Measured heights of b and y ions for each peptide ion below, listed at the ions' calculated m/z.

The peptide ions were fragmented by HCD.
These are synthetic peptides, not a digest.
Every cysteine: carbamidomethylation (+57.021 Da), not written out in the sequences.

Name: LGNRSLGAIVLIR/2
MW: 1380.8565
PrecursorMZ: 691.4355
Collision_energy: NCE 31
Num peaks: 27
171.113 14 b2
175.119 100 y1
285.156 10 b3
288.203 9 y2
385.219 6 b8++
401.287 13 y3
441.257 22 b4
441.761 19 b9++
491.296 24 b10++
500.355 9 y4
528.289 7 b5
547.838 9 b11++
549.361 6 y10++
606.383 4 y11++
613.440 10 y5
634.893 5 y12++
641.373 3 b6
684.477 8 y6
698.394 3 b7
741.498 43 y7
769.432 12 b8
854.582 21 y8
882.516 23 b9
941.614 45 y9
981.584 35 b10
1094.668 26 b11
1207.752 30 b12

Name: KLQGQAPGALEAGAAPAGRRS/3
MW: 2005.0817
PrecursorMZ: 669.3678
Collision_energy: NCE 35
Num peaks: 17
106.050 17 y1
242.186 13 b2
322.185 6 y6++
370.245 8 b3
457.252 16 y10++
521.773 8 y11++
578.315 7 y12++
626.362 23 b6
642.344 15 y14++
643.363 4 y6
690.871 100 y15++
726.389 56 y16++
790.419 20 y17++
818.929 89 y18++
851.473 8 b9
882.959 76 y19++
939.501 56 y20++

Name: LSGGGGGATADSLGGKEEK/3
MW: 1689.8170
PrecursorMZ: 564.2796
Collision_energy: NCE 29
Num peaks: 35
147.113 2 y1
201.123 23 b2
258.145 2 b3
276.155 3 y2
315.166 1 b4
324.172 1 y6++
372.188 1 b5
380.714 1 y7++
405.198 1 y3
424.230 2 y8++
481.743 1 y9++
517.262 2 y10++
533.293 1 y4
557.268 1 b8
567.786 5 y11++
590.314 2 y5
603.304 3 y12++
631.815 5 y13++
647.336 7 y6
660.326 8 y14++
688.836 14 y15++
708.342 1 b17++
717.347 16 y16++
745.858 100 y17++
760.420 2 y7
772.863 1 b18++
789.374 77 y18++
844.380 1 b11
847.452 5 y8
931.412 1 b12
962.479 4 y9
1033.516 4 y10
1134.564 4 y11
1205.601 1 y12
1262.622 1 y13

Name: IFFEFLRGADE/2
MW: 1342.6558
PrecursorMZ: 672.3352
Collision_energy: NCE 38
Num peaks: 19
148.060 10 y1
261.160 70 b2
263.087 15 y2
391.146 1 y4
404.203 1 y7++
408.228 6 b3
537.271 4 b4
547.247 18 y5
660.331 34 y6
684.339 1 b5
797.423 1 b6
807.400 58 y7
936.442 70 y8
953.524 2 b7
1010.546 1 b8
1081.583 1 b9
1083.510 100 y9
1196.610 2 b10
1230.579 25 y10

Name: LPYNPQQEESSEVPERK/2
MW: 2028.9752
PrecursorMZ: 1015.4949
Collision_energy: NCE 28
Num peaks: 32
211.144 13 b2
303.214 6 y2
374.207 9 b3
488.250 41 b4
529.309 65 y4
585.303 2 b5
628.378 16 y5
713.362 6 b6
723.347 3 y12++
757.420 5 y6
771.873 61 y13++
828.895 43 y14++
841.420 5 b7
844.452 9 y7
910.427 29 y15++
931.484 13 y8
942.442 10 b16++
958.953 81 y16++
970.463 6 b8
1060.527 14 y9
1099.505 4 b9
1186.537 2 b10
1189.570 20 y10
1273.570 2 b11
1317.628 15 y11
1402.612 6 b12
1445.687 7 y12
1501.681 19 b13
1542.740 100 y13
1656.782 14 y14
1727.776 3 b15
1819.846 17 y15

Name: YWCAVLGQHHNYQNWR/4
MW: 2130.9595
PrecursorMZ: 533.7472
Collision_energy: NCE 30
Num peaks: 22
175.119 9 y1
350.150 31 b2
361.198 5 y2
475.241 20 y3
484.901 12 y11+++
509.236 15 y7++
510.181 17 b3
577.766 34 y8++
581.218 18 b4
594.946 25 y14+++
603.300 19 y4
653.290 5 b15+++
670.306 96 y10++
680.286 4 b5
726.848 100 y11++
766.363 18 y5
776.382 59 y12++
811.900 37 y13++
880.406 22 y6
891.916 11 y14++
1017.465 25 y7
1154.524 3 y8

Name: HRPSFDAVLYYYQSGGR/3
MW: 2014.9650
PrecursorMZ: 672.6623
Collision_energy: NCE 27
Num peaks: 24
289.162 11 y3
334.162 9 y6++
370.677 24 b6++
376.194 23 y4
406.196 62 b7++
415.693 8 y7++
455.730 99 b8++
497.225 5 y8++
504.252 30 y5
512.272 96 b9++
593.804 51 b10++
667.316 86 y6
675.336 15 b11++
740.347 7 b6
756.867 8 b12++
811.385 48 b7
813.383 6 y14++
830.379 100 y7
910.453 65 b8
993.442 89 y8
1023.537 39 b9
1106.526 43 y9
1186.600 20 b10
1349.664 5 b11

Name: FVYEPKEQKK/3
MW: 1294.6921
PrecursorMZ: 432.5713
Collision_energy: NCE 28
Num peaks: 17
147.113 11 y1
247.144 18 b2
275.208 2 y2
330.706 1 y5++
379.232 87 y6++
403.266 3 y3
410.207 2 b3
443.753 5 y7++
511.253 1 b8++
525.285 100 y8++
532.309 8 y4
539.250 1 b4
574.819 41 y9++
660.404 5 y5
757.457 68 y6
886.499 5 y7
1049.563 1 y8

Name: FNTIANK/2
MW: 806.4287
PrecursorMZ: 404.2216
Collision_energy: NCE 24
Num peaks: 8
147.113 20 y1
261.156 17 y2
262.119 48 b2
332.193 55 y3
363.166 10 b3
445.277 26 y4
546.325 100 y5
660.367 62 y6

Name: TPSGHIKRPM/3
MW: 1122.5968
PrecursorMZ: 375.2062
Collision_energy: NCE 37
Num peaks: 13
199.108 3 b2
247.111 24 y2
266.157 3 y4++
391.229 33 y6++
403.212 18 y3
419.739 17 y7++
463.255 47 y8++
511.782 7 y9++
531.307 100 y4
644.391 82 y5
781.450 10 y6
838.472 12 y7
925.504 22 y8

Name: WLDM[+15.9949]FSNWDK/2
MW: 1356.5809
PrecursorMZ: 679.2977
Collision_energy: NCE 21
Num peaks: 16
147.113 8 y1
262.140 11 y2
300.171 41 b2
415.198 8 b3
448.219 8 y3
529.716 3 y8++
586.258 5 y9++
649.294 16 y5
709.301 6 b5
796.362 15 y6
910.376 4 b7
943.398 9 y7
1058.425 100 y8
1096.456 4 b8
1171.509 16 y9
1211.483 7 b9

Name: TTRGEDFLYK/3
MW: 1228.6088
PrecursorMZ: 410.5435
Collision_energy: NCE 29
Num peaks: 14
147.113 50 y1
203.103 2 b2
273.138 3 b5++
285.668 7 y4++
310.176 56 y2
330.651 6 b6++
416.225 5 b4
423.260 34 y3
514.264 21 y8++
564.788 100 y9++
570.329 17 y4
660.295 29 b6
685.356 9 y5
807.363 14 b7

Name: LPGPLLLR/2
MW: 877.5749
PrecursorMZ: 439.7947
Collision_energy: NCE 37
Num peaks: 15
175.119 19 y1
211.144 13 b2
268.166 8 b3
288.203 6 y2
306.216 30 y5++
334.726 2 y6++
365.218 3 b4
383.253 20 y7++
401.287 17 y3
478.302 3 b5
514.371 14 y4
591.386 2 b6
611.424 35 y5
668.445 100 y6
765.498 25 y7